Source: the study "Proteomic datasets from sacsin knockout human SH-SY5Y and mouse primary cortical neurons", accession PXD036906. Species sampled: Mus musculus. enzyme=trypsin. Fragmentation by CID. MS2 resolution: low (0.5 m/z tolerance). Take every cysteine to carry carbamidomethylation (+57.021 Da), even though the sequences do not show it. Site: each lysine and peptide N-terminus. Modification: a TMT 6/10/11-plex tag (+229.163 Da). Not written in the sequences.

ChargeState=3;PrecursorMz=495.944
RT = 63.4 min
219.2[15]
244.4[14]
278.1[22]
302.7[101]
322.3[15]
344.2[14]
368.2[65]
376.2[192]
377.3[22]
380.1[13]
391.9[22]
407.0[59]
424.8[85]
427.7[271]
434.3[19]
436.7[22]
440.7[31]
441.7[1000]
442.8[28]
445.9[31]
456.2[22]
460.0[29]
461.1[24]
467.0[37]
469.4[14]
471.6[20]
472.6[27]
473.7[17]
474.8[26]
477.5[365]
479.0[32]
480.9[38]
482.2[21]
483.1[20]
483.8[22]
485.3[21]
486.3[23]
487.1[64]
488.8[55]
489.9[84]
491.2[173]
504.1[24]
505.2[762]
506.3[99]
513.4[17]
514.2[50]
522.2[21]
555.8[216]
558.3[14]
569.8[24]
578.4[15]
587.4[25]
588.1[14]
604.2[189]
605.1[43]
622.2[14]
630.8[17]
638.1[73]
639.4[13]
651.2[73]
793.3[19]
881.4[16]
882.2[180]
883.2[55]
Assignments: 441.7 [b5++]; 505.2 [y2]; 555.8 [b7++]; 376.2 [y1 or y4++]; 604.2 [y3]; 882.2 [b5]; 491.2 [b6++]; 302.7 [y3++]; 506.3 [y2 isotope]; 424.8 [y5++]; 489.9 [precursor-H2O+++]; 638.1 [b3]; 487.1 [y2-H2O]; 883.2 [b5 isotope]; 605.1 [y3 isotope]
Likeliest peptide: FTCPFVEK, probability 99%
Formula: C64[13C]8H110N12[15N]2O17S; Monoisotopic mass: 1484.8103 Da; Matched intensity: 64%; Bond coverage: 4 of 7; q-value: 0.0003; From protein: Membrane-associated phosphatidylinositol transfer protein 2 (Pitpnm2, Q6ZPQ6); Species: Mus musculus